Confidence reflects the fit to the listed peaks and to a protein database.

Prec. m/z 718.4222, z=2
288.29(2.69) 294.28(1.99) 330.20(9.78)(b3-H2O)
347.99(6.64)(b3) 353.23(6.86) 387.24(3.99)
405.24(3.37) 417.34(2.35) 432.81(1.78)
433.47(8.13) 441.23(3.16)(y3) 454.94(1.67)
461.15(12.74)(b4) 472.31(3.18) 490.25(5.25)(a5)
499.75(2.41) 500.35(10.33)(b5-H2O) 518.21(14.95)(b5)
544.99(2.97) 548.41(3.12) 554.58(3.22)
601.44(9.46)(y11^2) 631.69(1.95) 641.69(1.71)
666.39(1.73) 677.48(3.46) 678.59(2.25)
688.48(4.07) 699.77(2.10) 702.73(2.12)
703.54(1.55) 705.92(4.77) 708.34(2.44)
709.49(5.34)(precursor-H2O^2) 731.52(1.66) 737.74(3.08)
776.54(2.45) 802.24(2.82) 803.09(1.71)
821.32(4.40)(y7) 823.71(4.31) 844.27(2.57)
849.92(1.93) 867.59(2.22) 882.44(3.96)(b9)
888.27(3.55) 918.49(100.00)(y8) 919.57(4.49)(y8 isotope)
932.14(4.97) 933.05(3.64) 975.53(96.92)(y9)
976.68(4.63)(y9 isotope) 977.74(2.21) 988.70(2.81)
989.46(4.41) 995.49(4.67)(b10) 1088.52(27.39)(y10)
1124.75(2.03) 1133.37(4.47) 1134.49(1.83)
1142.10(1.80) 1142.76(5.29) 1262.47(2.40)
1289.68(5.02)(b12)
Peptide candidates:
- FSIIGPPGILFFK: 0.99
Mods: none; Elemental formula: C74H110N14O15; Calculated monoisotopic mass: 1434.8275 Da; Precursor mass error: +1.6 ppm; Share of listed intensity explained: 70%; Backbone bonds with an ion: 8 of 12; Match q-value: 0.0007; Observed mass: 1434.830 Da; Residues the ladder does not order: F1-S2, P7-I9

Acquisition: Organisms in this study: Bathymodiolus thermophilus and Bathymodiolus azoricus. Conditions of this sample: material: gill tissue. The protein sample was treated with trypsin for digestion. Fragments were measured at unit resolution, so match them within 0.5 m/z.